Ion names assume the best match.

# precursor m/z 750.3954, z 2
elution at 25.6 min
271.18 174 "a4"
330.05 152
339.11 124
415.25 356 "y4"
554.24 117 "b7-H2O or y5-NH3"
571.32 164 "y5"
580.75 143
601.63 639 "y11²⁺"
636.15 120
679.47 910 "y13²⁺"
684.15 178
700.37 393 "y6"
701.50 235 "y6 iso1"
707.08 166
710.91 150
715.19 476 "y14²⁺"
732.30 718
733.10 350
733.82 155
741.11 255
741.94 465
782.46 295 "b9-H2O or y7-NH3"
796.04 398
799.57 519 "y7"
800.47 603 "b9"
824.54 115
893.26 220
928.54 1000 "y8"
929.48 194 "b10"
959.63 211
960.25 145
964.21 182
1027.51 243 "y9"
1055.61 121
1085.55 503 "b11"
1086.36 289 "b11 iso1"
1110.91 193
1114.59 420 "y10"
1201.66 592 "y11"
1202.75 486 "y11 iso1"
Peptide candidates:
1. AAGVSSVEVERPGNK	confident, 99%
Modified residues: none | Chemical formula: C62H106N20O23 | Calculated mass: 1498.7740 Da | Mass error: +1.5 ppm | Matched intensity: 65% | Cleavages seen: 10 of 14

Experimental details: Sample: Granulicella sp. The study tests how manganese, the trace element that best enhanced growth, changes the cytosolic proteome of two Acidobacteria strains (Granulicella sp. 5B5 and WH15) isolated from decaying wood. Cultures grown in PSYL5 medium with MnCl2 or without trace elements were harvested at day 4 in triplicate, and protein lanes were cut into gel slices for LC-MS/MS. Protein digestion was performed with trypsin. Measured on LTQ Orbitrap Velos (CID). Fragment tolerance: 0.5 m/z.